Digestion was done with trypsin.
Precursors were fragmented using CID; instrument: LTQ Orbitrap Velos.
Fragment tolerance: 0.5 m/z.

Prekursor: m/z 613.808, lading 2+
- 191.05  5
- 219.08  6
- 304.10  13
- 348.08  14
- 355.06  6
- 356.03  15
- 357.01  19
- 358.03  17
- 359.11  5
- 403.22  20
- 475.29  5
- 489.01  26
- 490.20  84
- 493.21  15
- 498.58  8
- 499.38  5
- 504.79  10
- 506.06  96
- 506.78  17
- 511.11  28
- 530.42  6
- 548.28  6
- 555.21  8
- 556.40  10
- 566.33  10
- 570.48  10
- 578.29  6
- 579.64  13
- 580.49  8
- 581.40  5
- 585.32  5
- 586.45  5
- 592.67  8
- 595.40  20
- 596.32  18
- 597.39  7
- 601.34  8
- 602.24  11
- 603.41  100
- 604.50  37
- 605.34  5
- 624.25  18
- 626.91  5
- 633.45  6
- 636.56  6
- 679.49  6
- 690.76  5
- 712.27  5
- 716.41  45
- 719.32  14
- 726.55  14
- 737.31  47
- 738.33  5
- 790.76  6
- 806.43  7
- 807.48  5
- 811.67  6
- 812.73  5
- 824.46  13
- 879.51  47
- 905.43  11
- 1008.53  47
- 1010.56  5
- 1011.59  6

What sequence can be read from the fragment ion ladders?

Precursor m/z 613.808 at 2+ works out to 1225.601 Da neutral mass.

y ions: C-terminus first, starting mass water plus a proton (19.018):
y2 304.10: +285.08 = a gap consistent with E + R, or V + W
y3 403.22: +99.12 = V
y4 490.20: +86.98 = S
y5 603.41: +113.21 = L/I
y6 716.41: +113.00 = L/I
y7 879.51: +163.10 = Y
y8 1008.53: +129.02 = E
Going from the last y ion to the whole peptide (MH+): 218.08 = a gap consistent with A + F, or A + M(+15.99), or C + D, or M + S

The b ladder begins at 1.007 (a proton) and is read from the N-terminus:
b2 219.08: +218.07 = a gap consistent with A + F, or A + M(+15.99), or C + D, or M + S
b3 348.08: +129.00 = E
b4 511.11: +163.03 = Y
b5 624.25: +113.14 = L/I
b6 737.31: +113.06 = L/I
b7 824.46: +87.15 = S
MH+ minus water minus the last b ion: 384.14 = a stretch of undetermined residues

These steps get as far as [218.07]EYLLSV[285.08], leaving the gaps open. L is written for L/I.

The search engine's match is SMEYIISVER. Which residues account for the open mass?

Gap 218.07 -> SM (218.073)
Gap 285.08 -> ER (285.144)
Total: 1225.601 Da calculated, 1225.601 Da from the precursor.

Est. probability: 99%
Ion assignments: 603.41 -> y5, 490.20 -> y4, 1008.53 -> y8, 737.31 -> b6, 879.51 -> y7, 716.41 -> y6, 604.50 -> y5+i, 511.11 -> b4, 403.22 -> y3, 624.25 -> b5, 493.21 -> b4-H2O, 348.08 -> b3, 719.32 -> b6-H2O, 824.46 -> b7, 304.10 -> y2, 905.43 -> b8-H2O, 570.48 -> y9^2, 504.79 -> y8^2, 806.43 -> b7-H2O, 219.08 -> b2, 585.32 -> y5-H2O, 738.33 -> b6+i, 191.05 -> a2